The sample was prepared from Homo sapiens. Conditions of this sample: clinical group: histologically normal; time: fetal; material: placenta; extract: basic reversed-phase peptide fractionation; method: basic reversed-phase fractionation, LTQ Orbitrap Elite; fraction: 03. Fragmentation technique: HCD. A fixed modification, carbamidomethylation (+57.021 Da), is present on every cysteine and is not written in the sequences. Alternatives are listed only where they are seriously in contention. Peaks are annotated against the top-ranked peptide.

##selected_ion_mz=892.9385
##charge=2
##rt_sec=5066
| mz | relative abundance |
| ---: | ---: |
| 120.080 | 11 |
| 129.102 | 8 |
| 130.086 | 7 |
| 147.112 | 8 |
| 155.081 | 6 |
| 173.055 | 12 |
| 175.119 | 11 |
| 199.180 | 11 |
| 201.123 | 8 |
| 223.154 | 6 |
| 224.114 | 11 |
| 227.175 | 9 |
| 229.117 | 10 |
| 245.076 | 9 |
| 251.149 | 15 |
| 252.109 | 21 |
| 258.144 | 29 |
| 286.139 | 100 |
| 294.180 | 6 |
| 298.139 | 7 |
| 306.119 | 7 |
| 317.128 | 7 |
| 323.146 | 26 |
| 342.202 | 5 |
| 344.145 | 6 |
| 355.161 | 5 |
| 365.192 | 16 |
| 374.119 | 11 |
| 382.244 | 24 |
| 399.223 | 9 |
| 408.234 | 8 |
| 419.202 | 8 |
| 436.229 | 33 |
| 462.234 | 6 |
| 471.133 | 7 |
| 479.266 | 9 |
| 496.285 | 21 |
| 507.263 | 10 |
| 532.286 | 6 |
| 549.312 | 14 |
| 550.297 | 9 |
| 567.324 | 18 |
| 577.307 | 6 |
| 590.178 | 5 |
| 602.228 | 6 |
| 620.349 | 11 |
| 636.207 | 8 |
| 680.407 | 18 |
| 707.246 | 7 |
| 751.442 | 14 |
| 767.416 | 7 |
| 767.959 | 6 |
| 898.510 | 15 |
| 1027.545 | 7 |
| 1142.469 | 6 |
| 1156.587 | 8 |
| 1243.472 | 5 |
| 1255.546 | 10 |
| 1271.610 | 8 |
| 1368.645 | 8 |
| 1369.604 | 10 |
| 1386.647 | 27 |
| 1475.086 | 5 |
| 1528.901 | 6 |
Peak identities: y3 = 382.24, y4 = 496.29, y5 = 567.32, y6 = 680.41, y7 = 751.44, y8 = 898.51, y9 = 1027.55, y10 = 1156.59, y11 = 1271.61, y12 = 1386.65, b2 = 173.06, b3 = 286.14, b4 = 399.22, y2-H2O = 227.18, y4-NH3 = 479.27, y5-NH3 = 550.30, y12-H2O = 1368.65, y12-NH3 = 1369.60, a3 = 258.14, int. LD-CO = 201.12, int. HL-CO = 223.15, int. NH-CO = 224.11, int. LD = 229.12, int. DE = 245.08, int. HL = 251.15, int. NH = 252.11, int. ANH = 323.15, int. LLD = 342.20, int. LDD = 344.15, int. NHL = 365.19, int. DEE = 374.12, int. LANH = 436.23, imm. F = 120.08
Assignment: DGLLDDEEFALANHLI, probability 99%
Molecular formula: C79H121N19O28 | Mass error: -0.2 ppm | Share of listed intensity explained: 70% | Organism: Homo sapiens | Order not fixed by the main ion series: D1-G2, H14-I16